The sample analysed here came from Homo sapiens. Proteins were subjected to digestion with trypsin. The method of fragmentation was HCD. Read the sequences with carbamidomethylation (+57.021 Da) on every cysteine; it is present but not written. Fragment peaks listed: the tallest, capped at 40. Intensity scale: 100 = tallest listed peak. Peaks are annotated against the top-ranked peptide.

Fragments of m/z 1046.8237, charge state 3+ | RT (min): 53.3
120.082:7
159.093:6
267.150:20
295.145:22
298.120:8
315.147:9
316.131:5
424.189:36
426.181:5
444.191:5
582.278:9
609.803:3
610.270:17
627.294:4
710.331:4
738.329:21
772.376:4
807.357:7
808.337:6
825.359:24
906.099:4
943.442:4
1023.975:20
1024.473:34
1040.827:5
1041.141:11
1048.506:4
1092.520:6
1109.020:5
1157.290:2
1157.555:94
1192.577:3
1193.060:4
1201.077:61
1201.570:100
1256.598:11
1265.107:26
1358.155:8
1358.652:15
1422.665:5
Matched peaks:
mz,ion
609.803,y11^2
1023.975,y19^2
1109.020,y21^2
1157.555,y22^2
1201.077,y23^2
1265.107,y24^2
1358.155,y25^2
1422.665,y26^2
295.145,b2
424.189,b3
610.270,b4
738.329,b5
825.359,b6
1092.520,b9
1201.570,y11-NH3
1256.598,y24-NH3^2
807.357,b6-H2O
808.337,b6-NH3
267.150,a2
582.278,a4
710.331,a5
1040.827,parent-H2O^3
1041.141,parent-NH3^3
298.120,internal EW-H2O
315.147,internal WQ
316.131,internal EW
426.181,internal EWQ-H2O
444.191,internal EWQ
120.082,imm F
159.093,imm W
1024.473,y19^2+i
1358.652,y25^2+i
Interpretation: FFEWQSPGLPNTAAMENGTGPYGEERPR
Confidence: 90%
Modifications: none
Chemical formula: C139H200N38O44S
Species: Homo sapiens
Neutral mass: 3137.449 Da
Order taken from the database: G8-L9, P10-N17, G18-R28